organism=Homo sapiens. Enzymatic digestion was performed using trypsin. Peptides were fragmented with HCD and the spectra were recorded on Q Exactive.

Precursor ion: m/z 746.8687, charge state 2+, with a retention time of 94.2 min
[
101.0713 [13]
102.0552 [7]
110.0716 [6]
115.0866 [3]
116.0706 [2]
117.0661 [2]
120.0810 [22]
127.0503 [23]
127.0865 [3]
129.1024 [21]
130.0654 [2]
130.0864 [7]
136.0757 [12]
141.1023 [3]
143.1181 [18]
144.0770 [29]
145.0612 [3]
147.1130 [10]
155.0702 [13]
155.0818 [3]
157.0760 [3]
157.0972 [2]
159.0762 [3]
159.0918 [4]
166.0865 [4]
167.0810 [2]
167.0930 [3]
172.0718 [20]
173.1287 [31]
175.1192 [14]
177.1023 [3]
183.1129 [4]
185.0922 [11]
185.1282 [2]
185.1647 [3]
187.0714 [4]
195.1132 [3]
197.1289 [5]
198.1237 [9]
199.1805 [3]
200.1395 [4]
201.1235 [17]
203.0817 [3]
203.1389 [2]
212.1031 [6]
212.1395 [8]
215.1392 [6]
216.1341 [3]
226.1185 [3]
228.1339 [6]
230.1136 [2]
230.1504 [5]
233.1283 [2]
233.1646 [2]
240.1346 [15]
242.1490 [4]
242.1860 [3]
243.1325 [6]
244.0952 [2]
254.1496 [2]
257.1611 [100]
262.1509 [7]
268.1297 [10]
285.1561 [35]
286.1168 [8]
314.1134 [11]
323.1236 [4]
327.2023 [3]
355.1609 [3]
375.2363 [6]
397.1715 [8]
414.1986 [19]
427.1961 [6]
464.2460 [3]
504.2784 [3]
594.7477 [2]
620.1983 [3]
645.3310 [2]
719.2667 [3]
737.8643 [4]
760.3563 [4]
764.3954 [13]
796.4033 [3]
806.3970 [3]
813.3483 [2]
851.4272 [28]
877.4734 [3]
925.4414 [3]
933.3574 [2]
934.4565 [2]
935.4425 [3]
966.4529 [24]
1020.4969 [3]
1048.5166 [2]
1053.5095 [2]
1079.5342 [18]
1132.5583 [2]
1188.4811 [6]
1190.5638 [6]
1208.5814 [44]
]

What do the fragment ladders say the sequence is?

Precursor m/z 746.8687, charge 2+, neutral mass 1491.723 Da.

Reading the y ions from the C-terminus, with water plus a proton (19.018) as the start:
y1 175.1192: +156.1014 = R
y2 262.1509: +87.0317 = S
y3 375.2363: +113.0854 = L/I
y4 504.2784: +129.0421 = E
y6 764.3954: +260.1170 = possibly L/I + M(+15.99), or P + Y (order not shown)
y7 851.4272: +87.0318 = S
y8 966.4529: +115.0257 = D
y9 1079.5342: +113.0813 = L/I
y10 1208.5814: +129.0472 = E
Beyond the last y ion, up to the whole peptide (MH+): 284.15 = possibly Q + R (order not shown)

Reading from the N-terminal end, the b series starts at a proton (1.007):
b1 172.0718: +171.0645 = N with the terminal +57.02
b2 285.1561: +113.0843 = L/I
b3 414.1986: +129.0425 = E

The steps fix [Carbamidomethyl]-NLELDS<260.1170>ELSR, where a mass stands for residues that they leave open. Any L could be I.

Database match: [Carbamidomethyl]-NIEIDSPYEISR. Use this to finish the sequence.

260.1170: PY, 260.116 by calculation
Calculated mass 1491.721 Da; observed 1491.723 Da.

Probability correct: 0.85
Annotation:
  175.1192 y1 +R
  262.1509 y2 +S
  375.2363 y3 +I
  504.2784 y4 +E
  764.3954 y6 +PY
  851.4272 y7 +S
  966.4529 y8 +D
  1079.5342 y9 +I
  1208.5814 y10 +E
  172.0718 b1 +[Carbamidomethyl]-N
  285.1561 b2 +I
  414.1986 b3 +E
  1190.5638 y10-H2O
  268.1297 b2-NH3
  397.1715 b3-NH3
  144.0770 a1
  257.1611 a2
  737.8643 p-H2O 2+
  157.0972 int(SP-CO)
  167.0810 int(SP-H2O)
  173.1287 int(IS-CO)
  183.1129 int(IS-H2O)
  185.0922 int(SP)
  201.1235 int(IS)
  215.1392 int(IE-CO)
  243.1325 int(IE)
  102.0552 immonium E
  136.0757 immonium Y